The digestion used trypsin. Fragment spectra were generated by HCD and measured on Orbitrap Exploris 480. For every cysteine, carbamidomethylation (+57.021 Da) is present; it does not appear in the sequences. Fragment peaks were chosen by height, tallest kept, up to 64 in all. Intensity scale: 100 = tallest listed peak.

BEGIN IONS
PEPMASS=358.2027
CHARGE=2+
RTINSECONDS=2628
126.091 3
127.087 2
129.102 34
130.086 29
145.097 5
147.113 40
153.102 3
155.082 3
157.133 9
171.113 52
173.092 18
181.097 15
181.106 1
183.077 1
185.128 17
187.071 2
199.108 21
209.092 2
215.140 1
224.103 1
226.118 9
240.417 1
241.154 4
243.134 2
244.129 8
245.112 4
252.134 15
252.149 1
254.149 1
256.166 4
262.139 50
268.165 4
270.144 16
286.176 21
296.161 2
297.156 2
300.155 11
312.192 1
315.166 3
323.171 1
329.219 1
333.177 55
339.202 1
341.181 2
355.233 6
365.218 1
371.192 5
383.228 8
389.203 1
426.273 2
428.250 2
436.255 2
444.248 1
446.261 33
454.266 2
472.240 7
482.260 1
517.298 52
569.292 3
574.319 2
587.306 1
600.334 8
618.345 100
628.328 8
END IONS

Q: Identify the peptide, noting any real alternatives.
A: PTALADK
Match confidence: 0.99

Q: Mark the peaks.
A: {"y1-H2O": 129.102, "y1-NH3": 130.086, "internal TA-CO": 145.097, "y1": 147.113, "internal TA-H2O": 155.082, "internal AL-CO": 157.133, "a2": 171.113, "internal TA": 173.092, "b2-H2O": 181.097, "internal AL": 185.128, "internal AD": 187.071, "b2": 199.108, "y2-H2O": 244.129, "y2-NH3": 245.112, "b3-H2O": 252.134, "internal ALA": 256.166, "y2": 262.139, "internal TAL-H2O": 268.165, "b3": 270.144, "internal TAL": 286.176, "internal LAD": 300.155, "y3-H2O": 315.166, "y3": 333.177, "a4": 355.233, "b4-H2O": 365.218, "internal ALAD": 371.192, "b4": 383.228, "a5": 426.273, "y4-H2O": 428.250, "b5-H2O": 436.255, "y4": 446.261, "b5": 454.266, "y5": 517.298, "b6": 569.292, "y6-H2O": 600.334, "y6": 618.345}

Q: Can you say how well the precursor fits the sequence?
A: Using the theoretical m/z of 358.2029, one obtains an error of -0.5 ppm.

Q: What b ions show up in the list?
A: b2, b3, b4, b5 and b6.